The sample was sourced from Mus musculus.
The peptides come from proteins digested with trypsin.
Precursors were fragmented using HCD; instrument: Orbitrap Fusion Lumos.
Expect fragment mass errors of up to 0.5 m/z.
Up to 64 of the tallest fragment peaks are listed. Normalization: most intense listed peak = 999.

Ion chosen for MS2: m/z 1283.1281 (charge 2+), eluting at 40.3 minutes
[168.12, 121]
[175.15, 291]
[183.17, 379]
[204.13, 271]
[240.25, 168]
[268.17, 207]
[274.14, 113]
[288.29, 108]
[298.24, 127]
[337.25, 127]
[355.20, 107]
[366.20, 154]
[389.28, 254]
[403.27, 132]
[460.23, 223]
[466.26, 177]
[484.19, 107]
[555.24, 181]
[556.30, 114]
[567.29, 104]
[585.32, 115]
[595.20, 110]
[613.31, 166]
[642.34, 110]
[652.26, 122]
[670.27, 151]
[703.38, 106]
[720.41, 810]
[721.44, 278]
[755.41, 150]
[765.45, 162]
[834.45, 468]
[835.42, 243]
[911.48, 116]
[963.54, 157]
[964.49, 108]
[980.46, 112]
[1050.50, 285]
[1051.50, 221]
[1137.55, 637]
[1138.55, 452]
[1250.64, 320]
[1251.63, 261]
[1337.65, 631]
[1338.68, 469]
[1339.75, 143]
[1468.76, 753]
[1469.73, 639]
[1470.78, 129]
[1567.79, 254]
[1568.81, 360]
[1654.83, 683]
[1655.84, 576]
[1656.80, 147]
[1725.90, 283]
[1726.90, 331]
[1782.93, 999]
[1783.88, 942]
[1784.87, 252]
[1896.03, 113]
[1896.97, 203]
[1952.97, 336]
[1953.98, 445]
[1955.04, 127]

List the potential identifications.
GPISEEGLGASVMSLSSENPYATIR
Reliability: secure

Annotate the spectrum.
y1: 175.15
y2: 288.29
y3: 389.28
y4: 460.23
y6: 720.41
y7: 834.45
y8: 963.54
y9: 1050.50
y10: 1137.55
y11: 1250.64
y12: 1337.65
y13: 1468.76
y14: 1567.79
y15: 1654.83
y16: 1725.90
y17: 1782.93
y18: 1896.03
y19: 1952.97
b3: 268.17
b4: 355.20
b5: 484.19
b6: 613.31
b7: 670.27
b10: 911.48
y6-NH3: 703.38
b4-H2O: 337.25
b5-H2O: 466.26
b6-H2O: 595.20
b7-H2O: 652.26
b8-H2O: 765.45
b11-H2O: 980.46
a3: 240.25
a6: 585.32
a7: 642.34
a8: 755.41
y6 iso1: 721.44
y7 iso1: 835.42
y8 iso1: 964.49
y9 iso1: 1051.50
y10 iso1: 1138.55
y11 iso1: 1251.63
y12 iso1: 1338.68
y13 iso1: 1469.73
y15 iso1: 1655.84
y16 iso1: 1726.90
y17 iso1: 1783.88
y19 iso1: 1953.98